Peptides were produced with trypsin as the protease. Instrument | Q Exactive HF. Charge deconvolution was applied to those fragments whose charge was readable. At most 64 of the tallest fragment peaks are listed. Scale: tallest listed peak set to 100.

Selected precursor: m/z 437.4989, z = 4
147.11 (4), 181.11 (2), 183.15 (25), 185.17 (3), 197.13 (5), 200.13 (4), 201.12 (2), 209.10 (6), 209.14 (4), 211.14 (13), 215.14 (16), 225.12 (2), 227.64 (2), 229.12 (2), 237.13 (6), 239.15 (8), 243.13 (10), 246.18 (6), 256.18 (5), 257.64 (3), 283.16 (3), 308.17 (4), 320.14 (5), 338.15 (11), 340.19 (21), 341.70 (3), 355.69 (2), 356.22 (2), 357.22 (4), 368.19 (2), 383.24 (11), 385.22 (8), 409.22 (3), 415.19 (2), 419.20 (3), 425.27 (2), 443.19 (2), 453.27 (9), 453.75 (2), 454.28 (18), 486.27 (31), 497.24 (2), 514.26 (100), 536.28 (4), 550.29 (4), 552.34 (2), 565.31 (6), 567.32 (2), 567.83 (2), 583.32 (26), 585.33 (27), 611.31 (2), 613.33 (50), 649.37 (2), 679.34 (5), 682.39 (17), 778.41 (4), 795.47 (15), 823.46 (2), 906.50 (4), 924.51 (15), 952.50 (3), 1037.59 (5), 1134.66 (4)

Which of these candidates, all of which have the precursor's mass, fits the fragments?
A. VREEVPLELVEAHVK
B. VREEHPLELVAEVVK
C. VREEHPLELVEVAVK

A, sequence VREEVPLELVEAHVK. b and y ions matched: 21 for A, 6 for B and 6 for C.

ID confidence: 99%
Fragment matches: 514.26 (b4), 613.33 (b5), 486.27 (a4), 585.33 (a5), 583.32 (y5), 183.15 (int(PL-CO)), 340.19 (int(PLE)), 454.28 (y4), 682.39 (y6), 215.14 (int(LE-CO)), 924.51 (y8), 795.47 (y7), 211.14 (int(PL)), 383.24 (y3), 338.15 (int(EAH)), 243.13 (int(LE)), 453.27 (int(PLEL)), 385.22 (b3), 239.15 (b2-NH3), 565.31 (y5-H2O), 237.13 (int(HV)), 209.10 (int(AH)), 246.18 (y2), 256.18 (b2), 1037.59 (y9), 197.13 (int(VP)), 320.14 (int(EAH-H2O)), 357.22 (a3), 308.17 (int(AHV)), 906.50 (y8-H2O), 147.11 (y1), 209.14 (int(HV-CO)), 1134.66 (y10), 341.70 (y6 2+), 257.64 (b4 2+), 283.16 (y5-H2O 2+), 952.50 (b8), 368.19 (b3-NH3), 355.69 (b6 2+), 227.64 (y4 2+), 453.75 (y8-H2O 2+), 356.22 (int(LEL)), 552.34 (int(PLELV)), 497.24 (b4-NH3), 823.46 (b7), 229.12 (int(EV)), 225.12 (int(LE-H2O)), 567.83 (y10 2+), 415.19 (int(REE)), 181.11 (int(AH-CO)), 201.12 (int(EV-CO))